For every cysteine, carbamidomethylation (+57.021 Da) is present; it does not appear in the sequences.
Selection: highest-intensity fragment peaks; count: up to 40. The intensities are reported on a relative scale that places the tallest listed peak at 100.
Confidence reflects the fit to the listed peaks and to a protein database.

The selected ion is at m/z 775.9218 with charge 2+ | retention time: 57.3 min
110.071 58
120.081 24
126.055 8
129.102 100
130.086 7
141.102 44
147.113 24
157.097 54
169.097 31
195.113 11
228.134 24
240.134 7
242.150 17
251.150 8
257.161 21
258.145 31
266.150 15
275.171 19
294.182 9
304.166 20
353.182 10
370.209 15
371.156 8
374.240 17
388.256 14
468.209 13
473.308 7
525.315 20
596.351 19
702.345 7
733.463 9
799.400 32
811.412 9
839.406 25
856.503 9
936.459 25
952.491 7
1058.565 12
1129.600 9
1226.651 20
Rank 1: (carb)-IAPPASDFLAHIQK, 99%
PTMs: carbamylation on the N-terminus; Theoretical neutral mass: 1549.8253 Da; Matched intensity: 76%; Precursor neutral mass: 1549.829 Da; Order not fixed by the main ion series: S6-D7, F8-L9
Peak identities: 110.071 immonium H, 120.081 immonium F, 129.102 a1, 130.086 y1-NH3, 141.102 AP-CO internal, 147.113 y1, 157.097 b1, 169.097 AP internal, 195.113 PP internal, 228.134 b2, 242.150 IQ internal, 251.150 HI internal, 257.161 y2-H2O, 258.145 y2-NH3, 266.150 APP internal, 275.171 y2, 353.182 PPAS internal, 371.156 PASD internal, 388.256 y3, 468.209 PPASD internal, 525.315 y4, 596.351 y5, 856.503 y7, 1058.565 y9, 1129.600 y10, 1226.651 y11

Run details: The biological material was derived from Homo sapiens. Sample conditions: clinical group: histologically normal; time: adult; material: monocytes; extract: basic reversed-phase peptide fractionation; method: basic reversed-phase fractionation, LTQ Orbitrap Velos; fraction: 14. The peptides come from proteins digested with trypsin. Tandem mass spectra were obtained by HCD.